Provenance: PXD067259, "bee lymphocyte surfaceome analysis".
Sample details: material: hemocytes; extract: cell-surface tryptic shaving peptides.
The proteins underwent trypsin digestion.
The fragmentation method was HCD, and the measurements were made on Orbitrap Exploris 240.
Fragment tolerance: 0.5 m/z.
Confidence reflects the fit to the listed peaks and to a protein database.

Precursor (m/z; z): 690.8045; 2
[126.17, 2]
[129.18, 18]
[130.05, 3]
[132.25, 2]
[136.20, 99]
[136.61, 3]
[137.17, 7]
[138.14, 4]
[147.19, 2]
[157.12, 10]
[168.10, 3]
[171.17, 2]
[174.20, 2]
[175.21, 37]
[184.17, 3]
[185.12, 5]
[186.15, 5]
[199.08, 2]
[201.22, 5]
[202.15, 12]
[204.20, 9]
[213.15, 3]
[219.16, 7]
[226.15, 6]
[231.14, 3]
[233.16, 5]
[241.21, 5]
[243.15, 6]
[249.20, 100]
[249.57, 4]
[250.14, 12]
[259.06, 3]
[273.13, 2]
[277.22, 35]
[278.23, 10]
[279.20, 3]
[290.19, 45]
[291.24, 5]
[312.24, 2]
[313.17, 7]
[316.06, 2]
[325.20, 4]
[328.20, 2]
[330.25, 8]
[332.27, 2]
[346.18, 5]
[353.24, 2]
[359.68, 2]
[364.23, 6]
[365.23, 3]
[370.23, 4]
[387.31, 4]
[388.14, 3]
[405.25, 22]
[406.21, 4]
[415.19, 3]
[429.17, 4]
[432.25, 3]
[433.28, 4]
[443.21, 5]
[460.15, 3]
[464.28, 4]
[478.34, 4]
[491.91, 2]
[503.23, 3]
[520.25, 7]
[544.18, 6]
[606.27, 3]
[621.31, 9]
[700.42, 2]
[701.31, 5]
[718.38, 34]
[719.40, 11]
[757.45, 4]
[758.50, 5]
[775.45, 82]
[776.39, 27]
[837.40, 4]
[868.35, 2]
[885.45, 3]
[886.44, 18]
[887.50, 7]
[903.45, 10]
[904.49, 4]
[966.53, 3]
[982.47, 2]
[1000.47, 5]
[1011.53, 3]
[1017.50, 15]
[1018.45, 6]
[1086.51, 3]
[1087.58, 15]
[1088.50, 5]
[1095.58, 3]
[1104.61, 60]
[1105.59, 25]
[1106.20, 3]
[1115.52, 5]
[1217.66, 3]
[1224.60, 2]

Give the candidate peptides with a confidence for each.
* YLSNQGPTDDDR (confident)

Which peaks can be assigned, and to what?
y1-H2O 157.12, y1 175.21, a2 249.20, b2 277.22, y2 290.19, b3-H2O 346.18, b3 364.23, y3-H2O 387.31, y3 405.25, y3 isotope 406.21, b4 478.34, y4-NH3 503.23, y4 520.25, b5 606.27, y5 621.31, y6-H2O 700.42, y6-NH3 701.31, y6 718.38, y6 isotope 719.40, y7-H2O 757.45, y7 775.45, y7 isotope 776.39, y8-H2O 885.45, y8-NH3 886.44, y8-NH3 isotope 887.50, y8 903.45, y8 isotope 904.49, y9-NH3 1000.47, y9 1017.50, y9 isotope 1018.45, y10-H2O 1086.51, y10-NH3 1087.58, y10-NH3 isotope 1088.50, y10 1104.61, y10 isotope 1105.59, y11 1217.66

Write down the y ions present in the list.
y1, y2, y3, y4, y5, y6, y7, y8, y9, y10 and y11.

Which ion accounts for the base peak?
m/z 249.20 = a2; the first 2 residues (YL), charge 1+, minus CO.